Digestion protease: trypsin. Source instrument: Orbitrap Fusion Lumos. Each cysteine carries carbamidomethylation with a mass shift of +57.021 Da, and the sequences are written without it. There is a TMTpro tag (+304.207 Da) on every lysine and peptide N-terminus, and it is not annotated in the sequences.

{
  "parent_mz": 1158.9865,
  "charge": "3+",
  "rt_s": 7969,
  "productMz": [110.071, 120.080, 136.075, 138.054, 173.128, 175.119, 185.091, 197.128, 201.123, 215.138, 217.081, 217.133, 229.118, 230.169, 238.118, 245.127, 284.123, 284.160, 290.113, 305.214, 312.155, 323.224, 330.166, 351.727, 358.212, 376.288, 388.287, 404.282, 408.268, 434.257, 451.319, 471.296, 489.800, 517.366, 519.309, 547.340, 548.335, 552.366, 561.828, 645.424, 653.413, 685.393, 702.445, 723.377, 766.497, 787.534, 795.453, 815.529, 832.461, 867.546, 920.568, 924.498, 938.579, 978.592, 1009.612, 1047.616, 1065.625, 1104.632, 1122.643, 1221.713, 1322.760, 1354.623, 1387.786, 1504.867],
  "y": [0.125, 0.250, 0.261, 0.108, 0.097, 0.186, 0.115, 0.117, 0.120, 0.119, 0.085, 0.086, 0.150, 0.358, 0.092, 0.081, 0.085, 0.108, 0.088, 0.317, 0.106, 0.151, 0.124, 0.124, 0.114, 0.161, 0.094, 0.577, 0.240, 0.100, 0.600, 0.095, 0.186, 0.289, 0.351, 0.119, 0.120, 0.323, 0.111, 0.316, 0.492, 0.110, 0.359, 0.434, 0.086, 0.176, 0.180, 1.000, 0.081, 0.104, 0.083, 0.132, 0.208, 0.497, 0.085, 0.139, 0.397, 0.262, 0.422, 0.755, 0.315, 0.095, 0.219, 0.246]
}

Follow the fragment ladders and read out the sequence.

Precursor m/z = 1158.9865, charge = 3+, neutral mass = 3473.938 Da.

y series from the C-terminal end, starting value H2O + H+ (19.018):
y1 451.319: +432.301 = K(+304.21)
y2 552.366: +101.047 = T
y3 653.413: +101.047 = T
y4 766.497: +113.084 = L/I
y5 867.546: +101.049 = T
y6 938.579: +71.033 = A
y7 1009.612: +71.033 = A
MH+ exceeds the last y ion by 2465.33, corresponding to unidentified residues

Here is the b series, read from the N-terminus and starting from a proton (1.007):
b1 404.282: +403.275 = V with the terminal +304.21
b2 517.366: +113.084 = L/I
b3 645.424: +128.058 = Q
b4 702.445: +57.021 = G
b5 815.529: +113.084 = L/I
b6 978.592: +163.063 = Y
b7 1065.625: +87.033 = S
b8 1122.643: +57.018 = G
b9 1221.713: +99.070 = V
b10 1322.760: +101.047 = T

Between the cleavages of b 1322.760 and y 1009.612, by the precursor mass: 1143.58 = unidentified residues

What the steps support is VLQGLYSGVT[gap 1143.58]AATLTTK; they leave the rest open. L stands for leucine or isoleucine, which have the same mass.

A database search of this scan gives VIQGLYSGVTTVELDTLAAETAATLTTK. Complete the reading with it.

1143.58 Da is TVELDTLAAET, whose residues add up to 1143.566.
Peptide mass: 3473.937 Da (calculated).

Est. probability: 0.99
Peak annotations:
  451.319 y(1)
  552.366 y(2)
  653.413 y(3)
  766.497 y(4)
  867.546 y(5)
  938.579 y(6)
  1009.612 y(7)
  404.282 b(1)
  517.366 b(2)
  645.424 b(3)
  702.445 b(4)
  815.529 b(5)
  978.592 b(6)
  1065.625 b(7)
  1122.643 b(8)
  1221.713 b(9)
  1322.760 b(10)
  920.568 y(6)-H2O
  1047.616 b(7)-H2O
  1104.632 b(8)-H2O
  1504.867 b(12)-H2O
  376.288 a(1)
  787.534 a(5)
  173.128 internal VT-CO
  197.128 internal TL-H2O
  201.123 internal VT
  215.138 internal TL
  217.081 internal DT
  229.118 internal VE
  312.155 internal TVE-H2O
  330.166 internal TVE
  136.075 imm. Y
  305.214 tag ion